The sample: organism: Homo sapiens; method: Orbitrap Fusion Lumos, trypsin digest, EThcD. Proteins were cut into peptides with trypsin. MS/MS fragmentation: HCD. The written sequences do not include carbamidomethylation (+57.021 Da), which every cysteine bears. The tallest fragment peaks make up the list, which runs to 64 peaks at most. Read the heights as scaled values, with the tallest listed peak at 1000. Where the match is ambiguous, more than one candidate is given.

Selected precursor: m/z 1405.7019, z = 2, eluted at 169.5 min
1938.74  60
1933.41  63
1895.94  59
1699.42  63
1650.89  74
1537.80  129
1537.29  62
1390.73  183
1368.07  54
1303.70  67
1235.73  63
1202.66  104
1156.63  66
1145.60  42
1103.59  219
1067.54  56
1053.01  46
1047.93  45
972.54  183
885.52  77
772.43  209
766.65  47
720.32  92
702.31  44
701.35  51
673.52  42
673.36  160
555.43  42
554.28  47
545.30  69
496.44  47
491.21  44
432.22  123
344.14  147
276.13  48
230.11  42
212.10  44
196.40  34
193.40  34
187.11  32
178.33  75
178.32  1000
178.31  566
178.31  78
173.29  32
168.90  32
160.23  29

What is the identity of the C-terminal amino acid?
The residue is arginine (R).

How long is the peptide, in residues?
The peptide is 24 residues long.

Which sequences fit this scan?
DDLFQTPVDELFSTVMSIVQIQER
Certainty: 99%

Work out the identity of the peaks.
b3 = 344.14; y3 = 432.22; b4 = 491.21; y4 = 545.30; PVDEL internal = 554.28; y5 = 673.36; PVDELF internal = 701.35; b6-H2O = 702.31; b6 = 720.32; y6 = 772.43; y7 = 885.52; y8 = 972.54; y9 = 1103.59; y10 = 1202.66; y11 = 1303.70; y12 = 1390.73; y13 = 1537.80; y14 = 1650.89

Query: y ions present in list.
y3, y4, y5, y6, y7, y8, y9, y10, y11, y12, y13 and y14.

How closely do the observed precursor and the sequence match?
A theoretical m/z of 1405.6995 puts the error at +1.7 ppm.

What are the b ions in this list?
b3, b4 and b6.